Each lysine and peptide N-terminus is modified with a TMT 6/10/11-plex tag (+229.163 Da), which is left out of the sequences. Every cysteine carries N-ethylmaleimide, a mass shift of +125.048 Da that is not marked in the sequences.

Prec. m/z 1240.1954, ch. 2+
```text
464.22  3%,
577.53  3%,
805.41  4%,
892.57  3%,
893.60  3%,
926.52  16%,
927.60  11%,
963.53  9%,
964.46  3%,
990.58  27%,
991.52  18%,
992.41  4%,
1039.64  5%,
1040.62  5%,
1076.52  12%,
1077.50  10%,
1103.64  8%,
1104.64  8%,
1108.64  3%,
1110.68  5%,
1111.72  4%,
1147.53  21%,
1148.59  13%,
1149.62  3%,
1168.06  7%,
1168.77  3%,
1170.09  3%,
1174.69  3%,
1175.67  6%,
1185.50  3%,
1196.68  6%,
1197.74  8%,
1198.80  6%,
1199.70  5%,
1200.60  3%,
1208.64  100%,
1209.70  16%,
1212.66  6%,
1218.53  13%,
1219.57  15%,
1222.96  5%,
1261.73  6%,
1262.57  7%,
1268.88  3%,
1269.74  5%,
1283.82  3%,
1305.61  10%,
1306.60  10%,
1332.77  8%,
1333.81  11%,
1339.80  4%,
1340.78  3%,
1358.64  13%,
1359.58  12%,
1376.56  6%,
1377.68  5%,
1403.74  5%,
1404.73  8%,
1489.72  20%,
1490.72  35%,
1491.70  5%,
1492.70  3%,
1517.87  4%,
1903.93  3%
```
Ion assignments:
990.58 y7
1147.53 b8
1489.72 b12
991.52 y7 iso1
1218.53 b9
1148.59 b8 iso1
1358.64 b11-H2O
1076.52 b7
1359.58 b11-H2O iso1
1077.50 b7 iso1
1305.61 b10
963.53 b6
1332.77 y11
1103.64 y8
1261.73 y10
1376.56 b11
1403.74 y12
1377.68 b11 iso1
893.60 y6
964.46 b6 iso1
1174.69 y9
464.22 b2
Proposed sequence: YAICSALAASALPALVM(+15.99)SK (confidence 99%)
Theoretical neutral mass: 2478.3632 Da; Mass error: +5.3 ppm; Cleavages seen: 9 of 18; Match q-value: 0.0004; Source protein: Large ribosomal subunit protein uL4 (Rpl4, Q9D8E6); Residues: 122-140; Observed mass: 2478.376 Da

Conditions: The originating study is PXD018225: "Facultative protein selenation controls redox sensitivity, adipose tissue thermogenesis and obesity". The sample is from Mus musculus. Enzyme used for proteolysis: trypsin. Precursors were fragmented using CID; instrument: LTQ Orbitrap Velos. Low-resolution MS/MS; allow 0.5 m/z on fragment masses.